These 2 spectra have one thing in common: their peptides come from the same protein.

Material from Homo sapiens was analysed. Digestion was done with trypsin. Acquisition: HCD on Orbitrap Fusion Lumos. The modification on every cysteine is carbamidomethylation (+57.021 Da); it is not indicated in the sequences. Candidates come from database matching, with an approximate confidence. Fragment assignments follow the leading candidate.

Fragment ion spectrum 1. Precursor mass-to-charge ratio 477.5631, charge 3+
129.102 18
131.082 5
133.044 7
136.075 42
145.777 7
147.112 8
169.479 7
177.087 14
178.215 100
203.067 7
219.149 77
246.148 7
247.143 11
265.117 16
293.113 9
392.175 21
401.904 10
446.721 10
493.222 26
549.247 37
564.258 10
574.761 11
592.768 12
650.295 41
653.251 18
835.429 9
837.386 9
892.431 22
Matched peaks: 147.112 y1 +K, 549.247 y5, 650.295 y6 +T, 892.431 y7 +K[+114.0429], 446.721 y7 2+, 592.768 y9 2+ +YE, 247.143 b2 +FV, 129.102 y1-H2O, 219.149 a2, 265.117 YE-CO internal, 293.113 YE internal, 133.044 immonium C(cam), 136.075 immonium Y
Peptide candidates:
1. FVYEK[+114.0429]TGGCQK | 99%

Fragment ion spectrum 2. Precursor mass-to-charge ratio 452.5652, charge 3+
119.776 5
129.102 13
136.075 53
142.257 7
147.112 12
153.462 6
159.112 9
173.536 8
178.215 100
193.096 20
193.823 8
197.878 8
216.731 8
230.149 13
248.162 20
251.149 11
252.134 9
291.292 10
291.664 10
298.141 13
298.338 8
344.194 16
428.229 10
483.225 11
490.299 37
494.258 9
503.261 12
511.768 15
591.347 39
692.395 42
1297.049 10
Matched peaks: 147.112 y1 +K, 248.162 y2 +T, 490.299 y3 +K[+114.0429], 591.347 y4 +T, 692.395 y5 +T, 428.229 y6 2+ +Y, 129.102 y1-H2O, 230.149 y2-H2O, 511.768 y8-H2O 2+, 298.141 b3-H2O, 483.225 b5-H2O, 344.194 TK[+114.0429] internal, 136.075 immonium Y
Peptide candidates:
1. ESVQGYTTK[+114.0429]TK | 99%

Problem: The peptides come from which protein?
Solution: Ubiquitin carboxyl-terminal hydrolase 10 (USP10, Q14694).

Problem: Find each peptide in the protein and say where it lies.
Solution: ESVQGYTTKTK (654-664), FVYEKTGGCQK (689-699).

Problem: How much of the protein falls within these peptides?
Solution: They cover 22 of 798 residues (3%).